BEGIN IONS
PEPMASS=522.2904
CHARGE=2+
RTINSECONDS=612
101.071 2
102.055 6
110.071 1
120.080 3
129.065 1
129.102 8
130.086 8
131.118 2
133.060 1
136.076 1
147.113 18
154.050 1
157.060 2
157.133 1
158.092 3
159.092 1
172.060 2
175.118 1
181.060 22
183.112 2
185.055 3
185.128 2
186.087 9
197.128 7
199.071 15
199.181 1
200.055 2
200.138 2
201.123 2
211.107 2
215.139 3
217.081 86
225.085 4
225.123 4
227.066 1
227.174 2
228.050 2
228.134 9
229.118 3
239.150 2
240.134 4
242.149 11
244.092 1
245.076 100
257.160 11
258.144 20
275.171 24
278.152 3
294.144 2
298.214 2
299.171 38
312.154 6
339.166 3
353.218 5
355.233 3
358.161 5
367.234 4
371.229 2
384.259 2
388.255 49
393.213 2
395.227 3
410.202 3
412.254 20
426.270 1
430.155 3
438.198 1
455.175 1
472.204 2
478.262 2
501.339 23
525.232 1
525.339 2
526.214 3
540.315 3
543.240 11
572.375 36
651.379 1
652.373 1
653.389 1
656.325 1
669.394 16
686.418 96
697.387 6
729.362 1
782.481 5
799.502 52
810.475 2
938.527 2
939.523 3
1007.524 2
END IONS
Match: DEINAILQK (confidence 0.99)
Error: +0.4 ppm | Share of listed intensity explained: 82% | Measured neutral mass: 1042.566 Da | Order taken from the database: D1-E2
Identified fragments: b2 at 245.076; y6 at 686.418; a2 at 217.081; y7 at 799.502; y3 at 388.255; int INA at 299.171; y5 at 572.375; y2 at 275.171; y4 at 501.339; y2-NH3 at 258.144; int INAI at 412.254; y1 at 147.113; y6-NH3 at 669.394; int LQ at 242.149; y2-H2O at 257.160; b5 at 543.240; int IN at 228.134; int NA at 186.087; y1-H2O at 129.102; y1-NH3 at 130.086; immonium E at 102.055; b3 at 358.161; y7-NH3 at 782.481; b5-NH3 at 526.214; int ILQ at 355.233; int NA-CO at 158.092; int AI at 185.128; b4 at 472.204; immonium Q at 101.071; y3-NH3 at 371.229; int AIL at 298.214; int IN-CO at 200.138; int IL at 227.174; int AILQ at 426.270; b5-H2O at 525.232; b2-H2O at 227.066; b4-NH3 at 455.175; int IL-CO at 199.181; int AI-CO at 157.133; b6 at 656.325

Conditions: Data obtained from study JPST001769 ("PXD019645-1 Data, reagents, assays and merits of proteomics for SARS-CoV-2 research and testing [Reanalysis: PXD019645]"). Digestion enzyme: trypsin. What were the spectra measured on? Orbitrap Fusion Lumos.